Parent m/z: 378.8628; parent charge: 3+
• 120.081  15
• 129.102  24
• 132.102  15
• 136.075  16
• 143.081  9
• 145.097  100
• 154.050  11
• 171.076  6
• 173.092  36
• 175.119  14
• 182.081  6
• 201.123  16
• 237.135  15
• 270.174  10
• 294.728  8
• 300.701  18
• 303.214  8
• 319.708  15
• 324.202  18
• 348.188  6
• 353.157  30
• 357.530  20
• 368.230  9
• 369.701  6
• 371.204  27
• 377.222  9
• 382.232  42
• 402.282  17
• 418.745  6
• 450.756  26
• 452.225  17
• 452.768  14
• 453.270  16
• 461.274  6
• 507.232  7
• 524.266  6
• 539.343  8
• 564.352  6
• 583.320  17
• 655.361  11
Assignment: SM[Oxidation]FDVHVKR
Posterior probability: 0.99
Mods: oxidation on M2
Calculated monoisotopic mass: 1133.5652 Da
Bond coverage: 7 of 8
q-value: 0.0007
Protein: Glycogen phosphorylase, brain form (PYGB, P11216)
Position in protein: 562-570
Organism: Homo sapiens
Precursor neutral mass: 1133.567 Da
Residues whose order the peaks leave open: S1-M2
Fragment ions: y(1) 175.119 | y(2) 303.214 | y(3) 402.282 | y(4) 539.343 | y(4)++ 270.174 | y(5)++ 319.708 | y(6)++ 377.222 | y(7)++ 450.756 | b(2)-CH4SO 171.076 | precursor-CH4SO+++ 357.530 | F immonium 120.081

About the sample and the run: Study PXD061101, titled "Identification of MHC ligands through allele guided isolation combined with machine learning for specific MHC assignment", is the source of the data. Sample origin: Homo sapiens. A protease was not used on the sample before the peptides were measured. Spectra were acquired by HCD fragmentation; the instrument was Q Exactive.